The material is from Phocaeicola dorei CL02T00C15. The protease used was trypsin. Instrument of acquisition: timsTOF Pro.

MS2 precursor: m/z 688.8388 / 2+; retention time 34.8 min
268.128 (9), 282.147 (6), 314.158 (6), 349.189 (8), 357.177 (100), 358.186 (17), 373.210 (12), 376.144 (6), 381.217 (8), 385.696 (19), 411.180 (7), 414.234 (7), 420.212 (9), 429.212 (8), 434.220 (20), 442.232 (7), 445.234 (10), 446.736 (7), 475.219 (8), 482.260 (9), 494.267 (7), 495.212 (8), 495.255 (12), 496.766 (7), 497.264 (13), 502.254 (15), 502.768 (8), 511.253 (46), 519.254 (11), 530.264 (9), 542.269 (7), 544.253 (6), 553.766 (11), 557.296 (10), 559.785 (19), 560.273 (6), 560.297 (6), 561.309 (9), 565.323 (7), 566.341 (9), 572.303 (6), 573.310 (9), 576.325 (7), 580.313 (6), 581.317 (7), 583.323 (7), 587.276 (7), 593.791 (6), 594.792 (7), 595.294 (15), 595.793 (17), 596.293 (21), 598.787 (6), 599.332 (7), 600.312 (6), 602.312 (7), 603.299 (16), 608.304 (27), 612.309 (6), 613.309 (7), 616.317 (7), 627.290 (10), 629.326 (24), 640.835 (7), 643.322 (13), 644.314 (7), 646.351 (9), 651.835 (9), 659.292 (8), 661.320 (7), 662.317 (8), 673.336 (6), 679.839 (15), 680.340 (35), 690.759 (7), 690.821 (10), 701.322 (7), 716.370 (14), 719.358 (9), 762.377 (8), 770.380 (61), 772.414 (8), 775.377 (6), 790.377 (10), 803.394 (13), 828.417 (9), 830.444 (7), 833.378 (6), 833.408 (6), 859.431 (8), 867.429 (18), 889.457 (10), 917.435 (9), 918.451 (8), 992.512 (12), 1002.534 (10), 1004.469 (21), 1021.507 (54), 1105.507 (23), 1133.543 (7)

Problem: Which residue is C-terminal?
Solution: K, that is, lysine.

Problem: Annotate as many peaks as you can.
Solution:
y3 381.217
y4 482.260
y5 629.326
y6 716.370
y7 803.394
y8 917.435
y9 1004.469
y10 1105.507
b4 373.210
b7 661.320
y5-NH3 612.309
y10-H2O++ 544.253
y11-H2O++ 593.791
y12-H2O++ 644.314
b5-H2O 442.232
prec-H2O++ 679.839

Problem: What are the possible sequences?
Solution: ATVTSNSSFTSFK
Estimated confidence: 99%